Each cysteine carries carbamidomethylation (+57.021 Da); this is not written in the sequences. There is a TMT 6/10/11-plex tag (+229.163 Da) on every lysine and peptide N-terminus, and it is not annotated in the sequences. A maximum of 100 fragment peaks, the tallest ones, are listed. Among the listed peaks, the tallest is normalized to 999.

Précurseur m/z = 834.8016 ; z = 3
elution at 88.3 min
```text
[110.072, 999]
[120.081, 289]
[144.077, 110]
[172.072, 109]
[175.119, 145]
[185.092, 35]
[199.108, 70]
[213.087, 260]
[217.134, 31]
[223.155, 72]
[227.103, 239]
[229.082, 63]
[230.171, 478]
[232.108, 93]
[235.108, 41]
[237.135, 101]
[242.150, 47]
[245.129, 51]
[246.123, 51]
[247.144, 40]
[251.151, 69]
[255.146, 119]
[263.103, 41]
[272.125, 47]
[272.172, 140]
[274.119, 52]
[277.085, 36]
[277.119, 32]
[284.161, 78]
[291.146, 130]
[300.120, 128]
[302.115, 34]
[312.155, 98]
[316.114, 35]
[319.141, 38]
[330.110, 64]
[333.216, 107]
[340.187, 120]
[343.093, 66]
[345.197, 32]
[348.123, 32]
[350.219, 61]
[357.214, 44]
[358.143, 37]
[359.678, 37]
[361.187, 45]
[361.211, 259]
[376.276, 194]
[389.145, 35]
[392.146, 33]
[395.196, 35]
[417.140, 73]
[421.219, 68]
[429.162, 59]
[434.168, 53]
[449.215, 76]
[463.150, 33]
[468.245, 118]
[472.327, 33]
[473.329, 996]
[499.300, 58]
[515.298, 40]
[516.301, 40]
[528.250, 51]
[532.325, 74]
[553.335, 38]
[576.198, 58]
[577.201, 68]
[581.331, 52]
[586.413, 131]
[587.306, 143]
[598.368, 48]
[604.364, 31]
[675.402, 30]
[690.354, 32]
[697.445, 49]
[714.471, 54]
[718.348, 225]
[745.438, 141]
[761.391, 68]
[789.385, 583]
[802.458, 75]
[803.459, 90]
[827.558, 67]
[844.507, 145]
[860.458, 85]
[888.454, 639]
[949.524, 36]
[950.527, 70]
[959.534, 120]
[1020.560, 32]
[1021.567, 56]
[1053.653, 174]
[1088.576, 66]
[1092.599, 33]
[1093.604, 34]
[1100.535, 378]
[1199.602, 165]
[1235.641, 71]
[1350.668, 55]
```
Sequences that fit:
#1 MPEMAVPDVHLPELQLPK (prob. 99%)
Modified residues: only the fixed ones
Calculated monoisotopic mass: 2501.3792 Da
Mass error: +1.5 ppm
Bond coverage: 13 of 17
From protein: Periaxin (Prx, O55103)
Species: Mus musculus
Observed mass: 2501.383 Da
Stretches of unproven order: P2-E3, P7-D8, H10-L11, P12-E13
Identified fragments:
110.072,immonium H
185.092,internal PD-CO
199.108,internal PE-CO
213.087,internal PD
223.155,internal HL-CO
227.103,internal PE
230.171,tag ion
237.135,internal VH
242.150,internal LQ
251.151,internal HL
312.155,internal VPD
333.216,a(1)
340.187,internal LPE
350.219,internal VHL
358.143,internal PEM
361.211,b(1)
376.276,y(1)
449.215,internal PDVH
468.245,internal PELQ
473.329,y(2)
528.250,internal PEMAV
581.331,internal PELQL
586.413,y(3)
587.306,b(3)
690.354,a(4)
697.445,y(4)-NH3
714.471,y(4)
718.348,b(4)
761.391,a(5)
789.385,b(5)
827.558,y(5)
860.458,a(6)
888.454,b(6)
1053.653,y(7)
1100.535,b(8)
1199.602,b(9)

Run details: Material from Mus musculus was analysed. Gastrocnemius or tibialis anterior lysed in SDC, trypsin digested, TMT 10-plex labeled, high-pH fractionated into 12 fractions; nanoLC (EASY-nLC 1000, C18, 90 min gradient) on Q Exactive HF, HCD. The sample: material: skeletal muscle. Proteins were proteolysed with trypsin. The measurements were made on Q Exactive HF.